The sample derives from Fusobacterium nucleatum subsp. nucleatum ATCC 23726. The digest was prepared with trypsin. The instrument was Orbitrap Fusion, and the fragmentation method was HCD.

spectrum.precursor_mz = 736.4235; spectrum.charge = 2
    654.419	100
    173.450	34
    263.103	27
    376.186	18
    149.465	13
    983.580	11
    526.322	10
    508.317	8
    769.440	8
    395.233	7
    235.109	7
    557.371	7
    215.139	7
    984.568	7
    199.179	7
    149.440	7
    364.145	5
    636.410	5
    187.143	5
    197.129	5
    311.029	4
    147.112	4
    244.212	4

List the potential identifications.
FDIITLDPPSLIK
Chance of being right: 99%
Other candidates: nothing close

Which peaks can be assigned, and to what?
147.112 [y1], 187.143 [internal IT-CO], 197.129 [internal IT-H2O], 215.139 [internal IT], 235.109 [a2], 263.103 [b2], 376.186 [b3], 508.317 [internal PPSLI], 557.371 [y5], 636.410 [y6-H2O], 654.419 [y6], 769.440 [y7], 983.580 [y9]

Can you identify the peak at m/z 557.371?
m/z 557.371 = y5; the last 5 residues (PSLIK), charge 1+.